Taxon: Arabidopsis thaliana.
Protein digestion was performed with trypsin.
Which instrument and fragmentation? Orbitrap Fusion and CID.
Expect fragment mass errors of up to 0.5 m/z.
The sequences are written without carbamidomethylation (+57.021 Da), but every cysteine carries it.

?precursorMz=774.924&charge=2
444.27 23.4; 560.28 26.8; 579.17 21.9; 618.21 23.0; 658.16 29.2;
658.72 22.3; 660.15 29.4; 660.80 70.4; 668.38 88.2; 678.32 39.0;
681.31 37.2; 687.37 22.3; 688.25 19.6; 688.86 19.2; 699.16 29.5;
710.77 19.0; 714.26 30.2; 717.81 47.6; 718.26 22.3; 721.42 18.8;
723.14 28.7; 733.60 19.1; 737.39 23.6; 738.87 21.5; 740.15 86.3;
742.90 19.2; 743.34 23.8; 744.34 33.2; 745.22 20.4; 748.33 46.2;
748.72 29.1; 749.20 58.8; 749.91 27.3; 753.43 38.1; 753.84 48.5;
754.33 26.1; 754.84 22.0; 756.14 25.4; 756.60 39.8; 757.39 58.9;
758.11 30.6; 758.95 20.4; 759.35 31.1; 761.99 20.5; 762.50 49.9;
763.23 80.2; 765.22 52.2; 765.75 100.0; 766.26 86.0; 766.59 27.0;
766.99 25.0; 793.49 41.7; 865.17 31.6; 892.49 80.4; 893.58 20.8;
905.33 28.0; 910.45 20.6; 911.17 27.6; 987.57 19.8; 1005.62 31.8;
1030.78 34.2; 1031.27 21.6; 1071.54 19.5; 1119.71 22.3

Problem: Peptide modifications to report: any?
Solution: Nope.

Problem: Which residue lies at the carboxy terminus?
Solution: R, that is, arginine.

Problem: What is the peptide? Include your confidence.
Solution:
  NVTDNIVDVIYKR, probability 0.99

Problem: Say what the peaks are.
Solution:
- 668.38: y11(2+)
- 678.32: y5
- 765.75: p-H2O(2+)
- 793.49: y6
- 892.49: y7
- 893.58: y7 13C
- 987.57: y8-H2O
- 1005.62: y8
- 1119.71: y9

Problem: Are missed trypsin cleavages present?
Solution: missed=1; after K12.